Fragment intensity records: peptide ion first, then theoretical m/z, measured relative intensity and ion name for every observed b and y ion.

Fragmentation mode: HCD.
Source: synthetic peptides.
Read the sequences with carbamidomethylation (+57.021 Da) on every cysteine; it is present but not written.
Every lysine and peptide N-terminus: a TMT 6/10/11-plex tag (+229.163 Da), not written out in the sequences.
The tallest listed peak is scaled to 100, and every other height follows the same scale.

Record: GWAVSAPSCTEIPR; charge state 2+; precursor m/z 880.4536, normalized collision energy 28
175.119 11 y1
272.172 33 y2
287.192 42 b1
385.256 53 y3
473.271 60 b2
514.298 5 y4
544.308 84 b3
643.377 97 b4
730.409 57 b5
801.446 100 b6
862.409 9 y7
959.461 81 y8
985.530 9 b8
1030.499 24 y9
1117.531 58 y10
1216.599 22 y11
1287.636 29 y12
1375.651 17 b11
1488.735 11 b12

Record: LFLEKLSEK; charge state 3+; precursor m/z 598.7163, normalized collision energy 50
343.254 100 b1
353.221 1 y4 2+
376.276 44 y1
490.323 81 b2
505.318 15 y2
531.850 4 y5 2+
545.357 6 b5 2+
592.350 40 y3
596.371 1 y6 2+
601.899 2 b6 2+
603.407 33 b3
652.913 2 y7 2+
705.434 28 y4
726.447 1 y8 2+
732.449 39 b4
1191.735 1 y6

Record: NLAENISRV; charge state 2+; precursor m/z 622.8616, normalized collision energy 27
344.213 37 b1
361.219 6 y3
457.297 31 b2
474.303 7 y4
528.334 18 b3
564.322 100 b8 2+
588.346 51 y5
657.377 63 b4
717.389 9 y6
771.420 35 b5
788.426 25 y7
884.504 19 b6
901.510 19 y8
971.536 9 b7

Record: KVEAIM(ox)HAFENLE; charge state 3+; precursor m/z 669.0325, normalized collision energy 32
148.060 16 y1
261.145 24 y2
294.218 7 b1 2+
343.752 5 b2 2+
375.187 7 y3
408.273 12 b3 2+
443.792 17 b4 2+
500.334 38 b5 2+
504.230 7 y4
573.852 100 b6 2+
587.428 5 b1
642.381 93 b7 2+
677.899 52 b8 2+
751.434 12 b9 2+
815.539 3 b3
815.955 12 b10 2+
872.976 12 b11 2+
886.576 3 b4
929.518 2 b12 2+
999.660 5 b5
1146.696 5 b6

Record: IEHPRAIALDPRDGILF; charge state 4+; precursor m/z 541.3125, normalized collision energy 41
166.086 35 y1
279.170 4 y2
343.254 4 b1
431.758 4 b5 2+
467.277 1 b6 2+
472.297 10 b2
523.819 3 b7 2+
559.338 7 b8 2+
590.999 3 b14 3+
609.356 6 b3
615.880 4 b9 2+
628.693 1 b15 3+
673.393 100 b10 2+
817.457 2 y7
1117.668 1 b8

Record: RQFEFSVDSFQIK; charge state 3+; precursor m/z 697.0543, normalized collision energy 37
376.276 94 y1
395.724 21 b4 2+
469.258 10 b5 2+
489.360 63 y2
512.774 32 b6 2+
562.309 12 b7 2+
617.418 43 y3
619.822 100 b8 2+
663.338 38 b9 2+
736.872 7 b10 2+
764.487 12 y4
790.441 6 b4
800.901 18 b11 2+
851.519 24 y5
937.509 7 b5
966.546 34 y6
1024.541 12 b6
1238.637 28 b8

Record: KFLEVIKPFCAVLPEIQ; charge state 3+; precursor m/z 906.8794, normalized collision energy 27
147.076 13 y1
260.160 19 y2
486.256 73 y4
538.349 1 b5 2+
594.891 2 b6 2+
599.340 10 y5
773.520 20 b7 2+
895.581 2 b9 2+
975.596 2 b10 2+
1011.115 5 b11 2+
1060.649 28 b12 2+
1117.191 100 b13 2+
1173.597 2 y10
1230.239 13 b15 2+
1286.781 6 b16 2+